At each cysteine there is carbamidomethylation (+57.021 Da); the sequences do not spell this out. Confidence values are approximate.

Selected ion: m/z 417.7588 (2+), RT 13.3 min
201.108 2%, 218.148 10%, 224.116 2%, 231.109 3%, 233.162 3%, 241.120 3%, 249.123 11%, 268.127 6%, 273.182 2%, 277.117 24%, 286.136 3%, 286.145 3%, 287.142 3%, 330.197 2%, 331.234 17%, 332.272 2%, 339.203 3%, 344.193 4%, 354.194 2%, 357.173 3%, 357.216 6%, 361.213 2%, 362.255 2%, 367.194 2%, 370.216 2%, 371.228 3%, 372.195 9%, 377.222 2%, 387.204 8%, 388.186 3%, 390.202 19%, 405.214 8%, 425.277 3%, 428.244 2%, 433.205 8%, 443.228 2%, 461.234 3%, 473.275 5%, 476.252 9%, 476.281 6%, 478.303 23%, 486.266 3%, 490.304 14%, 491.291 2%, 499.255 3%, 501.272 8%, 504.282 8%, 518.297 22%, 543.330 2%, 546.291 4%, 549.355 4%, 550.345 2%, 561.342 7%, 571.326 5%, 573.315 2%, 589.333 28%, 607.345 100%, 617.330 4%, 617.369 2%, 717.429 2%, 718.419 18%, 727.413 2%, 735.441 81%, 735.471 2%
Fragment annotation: 218.148 -> y(2) +AK | 331.234 -> y(3) +I | 478.303 -> y(4) +F | 607.345 -> y(5) +E | 735.441 -> y(6) +K | 357.216 -> b(3) +VKE | 504.282 -> b(4) +F | 617.369 -> b(5) +I | 589.333 -> y(5)-H2O | 717.429 -> y(6)-H2O | 718.419 -> y(6)-NH3 | 339.203 -> b(3)-H2O | 249.123 -> internal EF-CO | 277.117 -> internal EF | 372.195 -> internal EFI-H2O | 387.204 -> internal KEF-H2O | 390.202 -> internal EFI | 405.214 -> internal KEF | 518.297 -> internal KEFI
Proposed peptide: VKEFIAK - confident, 99%
Modifications: none
Formula: C40H67N9O10
Error: +2.3 ppm
Intensity explained: 72%
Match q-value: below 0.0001
Protein: Thioredoxin (trx-2, Q579B4)
Order taken from the database: A6-K7

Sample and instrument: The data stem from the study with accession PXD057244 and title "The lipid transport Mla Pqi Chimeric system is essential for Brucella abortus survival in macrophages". Sample origin: Brucella abortus. Recorded for this sample: material: cell lysate; extract: Strep-tag affinity pull-down of MpcA (MagStrep XT beads). The digestion used trypsin. The data come from timsTOF Pro.